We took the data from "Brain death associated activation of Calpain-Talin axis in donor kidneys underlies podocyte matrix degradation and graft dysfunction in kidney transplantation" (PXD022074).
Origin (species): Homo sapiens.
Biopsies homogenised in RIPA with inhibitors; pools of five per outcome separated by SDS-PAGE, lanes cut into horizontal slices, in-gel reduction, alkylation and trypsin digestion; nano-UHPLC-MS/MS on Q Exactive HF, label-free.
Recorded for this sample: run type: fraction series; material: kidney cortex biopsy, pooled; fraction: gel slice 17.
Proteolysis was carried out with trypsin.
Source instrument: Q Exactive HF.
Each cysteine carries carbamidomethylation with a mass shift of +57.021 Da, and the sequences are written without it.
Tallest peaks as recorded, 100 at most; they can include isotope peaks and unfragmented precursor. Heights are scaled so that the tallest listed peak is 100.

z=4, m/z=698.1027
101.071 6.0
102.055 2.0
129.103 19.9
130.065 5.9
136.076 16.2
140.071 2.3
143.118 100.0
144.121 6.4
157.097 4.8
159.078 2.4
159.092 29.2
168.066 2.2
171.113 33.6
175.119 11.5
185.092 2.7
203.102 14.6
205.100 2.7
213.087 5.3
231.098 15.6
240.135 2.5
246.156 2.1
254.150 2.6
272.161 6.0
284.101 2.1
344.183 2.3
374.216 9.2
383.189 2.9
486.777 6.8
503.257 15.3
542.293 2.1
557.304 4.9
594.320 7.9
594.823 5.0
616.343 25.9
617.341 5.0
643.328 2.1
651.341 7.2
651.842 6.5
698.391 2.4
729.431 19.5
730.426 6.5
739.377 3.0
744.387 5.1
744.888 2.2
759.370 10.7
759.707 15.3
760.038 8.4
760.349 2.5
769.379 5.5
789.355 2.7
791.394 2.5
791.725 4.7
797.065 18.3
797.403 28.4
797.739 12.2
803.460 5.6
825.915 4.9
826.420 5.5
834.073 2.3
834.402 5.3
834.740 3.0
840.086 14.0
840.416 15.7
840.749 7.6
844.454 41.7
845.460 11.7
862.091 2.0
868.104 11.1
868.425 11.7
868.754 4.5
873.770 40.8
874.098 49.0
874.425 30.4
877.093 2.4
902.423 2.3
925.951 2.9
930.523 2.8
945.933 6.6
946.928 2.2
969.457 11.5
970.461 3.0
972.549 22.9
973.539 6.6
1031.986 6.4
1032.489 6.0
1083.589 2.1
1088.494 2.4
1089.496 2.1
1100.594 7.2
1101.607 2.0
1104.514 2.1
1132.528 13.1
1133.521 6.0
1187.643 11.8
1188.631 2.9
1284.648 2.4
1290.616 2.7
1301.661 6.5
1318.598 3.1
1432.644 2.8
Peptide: AVTELGRPDAEYWNSQKDILEQAR
Estimated confidence: 0.99
Cleavages seen: 19 of 23; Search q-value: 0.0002; Source protein: HLA class II histocompatibility antigen, DRB1 beta chain (HLA-DRB1, P01911); Residues: 78-101; Taxon: Homo sapiens
Annotation:
101.071: imm(Q)
102.055: imm(E)
136.076: imm(Y)
143.118: a2
144.121: a2 M+1
159.092: imm(W)
171.113: b2
175.119: y1
185.092: internal-PD-CO
203.102: internal-TE-CO
213.087: internal-PD
231.098: internal-TE
246.156: y2
254.150: b3-H2O
272.161: b3
344.183: internal-TEL
374.216: y3
383.189: b4-H2O
486.777: y8(2+)
503.257: y4
542.293: y9-NH3(2+)
594.320: y10(2+)
594.823: y10(2+) M+1
616.343: y5
617.341: y5 M+1
651.341: y11(2+)
651.842: y11(2+) M+1
729.431: y6
744.387: y12(2+)
744.888: y12(2+) M+1
759.370: y19(3+)
759.707: y19(3+) M+1
760.038: y19(3+) M+2
797.065: y20(3+)
797.403: y20(3+) M+1
797.739: y20(3+) M+2
825.915: y13(2+)
826.420: y13(2+) M+1
840.086: y21(3+)
840.416: y21(3+) M+1
840.749: y21(3+) M+2
844.454: y7
845.460: y7 M+1
873.770: y22(3+)
874.098: y22(3+) M+1
874.425: y22(3+) M+2
925.951: y15(2+)
972.549: y8
1031.986: y17(2+)
1032.489: y17(2+) M+1
1083.589: y9-NH3
1100.594: y9
1101.607: y9 M+1
1187.643: y10
1284.648: y11-NH3
1301.661: y11